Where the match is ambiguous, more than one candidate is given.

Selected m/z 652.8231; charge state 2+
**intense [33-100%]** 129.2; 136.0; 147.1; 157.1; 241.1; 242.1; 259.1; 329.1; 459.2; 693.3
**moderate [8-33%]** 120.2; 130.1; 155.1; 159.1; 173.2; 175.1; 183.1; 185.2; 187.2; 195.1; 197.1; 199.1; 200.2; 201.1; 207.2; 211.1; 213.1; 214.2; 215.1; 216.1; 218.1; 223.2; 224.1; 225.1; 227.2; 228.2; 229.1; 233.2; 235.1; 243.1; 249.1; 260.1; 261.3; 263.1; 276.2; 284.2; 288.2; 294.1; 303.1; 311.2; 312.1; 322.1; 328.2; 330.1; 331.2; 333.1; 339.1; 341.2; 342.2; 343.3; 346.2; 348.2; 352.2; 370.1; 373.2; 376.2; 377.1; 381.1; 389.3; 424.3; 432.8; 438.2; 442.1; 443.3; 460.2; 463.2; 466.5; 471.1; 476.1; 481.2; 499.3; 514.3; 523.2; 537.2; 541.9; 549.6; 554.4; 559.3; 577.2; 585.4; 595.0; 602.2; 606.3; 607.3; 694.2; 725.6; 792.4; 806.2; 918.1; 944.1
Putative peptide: (-17.03)-QEEELSFLQAK (prob. 0.99)
Explained intensity: 32%
Bonds covered: 8 of 10
Protein match: Periplakin (Ppl, Q9R269)
Labelled peaks:
- 241.1: b2+
- 693.3: y6+
- 147.1: y1+
- 459.2: y4+
- 129.2: y1-H2O+
- 224.1: b2-NH3+
- 218.1: y2+
- 213.1: a2+
- 346.2: y3+
- 200.2: y2-H2O+
- 499.3: b4+
- 370.1: b3+
- 328.2: y3-H2O+
- 694.2: y6+ isotope
- 342.2: a3+
- 120.2: imm F
- 352.2: b3-H2O+
- 481.2: b4-H2O+
- 223.2: b2-H2O+

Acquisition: Source species: Mus musculus. Source instrument: Orbitrap Fusion Lumos. Fragment m/z values are accurate only to about 0.5.